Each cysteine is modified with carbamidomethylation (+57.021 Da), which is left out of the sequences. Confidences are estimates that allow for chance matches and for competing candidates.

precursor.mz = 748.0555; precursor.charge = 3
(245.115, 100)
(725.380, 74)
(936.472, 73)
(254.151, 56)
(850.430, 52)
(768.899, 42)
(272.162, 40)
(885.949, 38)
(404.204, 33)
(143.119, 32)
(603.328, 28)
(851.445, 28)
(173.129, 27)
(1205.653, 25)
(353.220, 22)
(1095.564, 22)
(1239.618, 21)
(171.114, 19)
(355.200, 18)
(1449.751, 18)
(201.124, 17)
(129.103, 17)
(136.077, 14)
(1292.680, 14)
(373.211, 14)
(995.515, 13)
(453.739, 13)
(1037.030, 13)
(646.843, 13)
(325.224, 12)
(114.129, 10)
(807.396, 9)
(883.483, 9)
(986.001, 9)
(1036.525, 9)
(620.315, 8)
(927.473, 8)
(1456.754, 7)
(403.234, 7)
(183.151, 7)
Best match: GITVTAYSPLGSPDRPWAKPE
Reliability: near certain, 99%
Precursor mass error: +0.8 ppm | Precursor neutral mass: 2241.145 Da | Stretches of unproven order: G1-I2, P9-L10, G11-S12, P13-D14, R15-A18, P20-E21
Marked peaks:
- imm. Y, 136.08
- a2, 143.12
- b2, 171.11
- TV-CO internal, 173.13
- TV internal, 201.12
- y2, 245.12
- b3-H2O, 254.15
- b3, 272.16
- b4-H2O, 353.22
- y3-H2O, 355.20
- y3, 373.21
- y11++, 620.32
- y13++, 725.38
- y14++, 768.90
- y15++, 850.43
- y7, 883.48
- y16++, 885.95
- y17-H2O++, 927.47
- y17++, 936.47
- y18++, 986.00
- y19++, 1036.53
- y19++ 13C, 1037.03
- y9, 1095.56
- y11, 1239.62
- y13, 1449.75

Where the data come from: Species: Homo sapiens. Peptides were fragmented with HCD.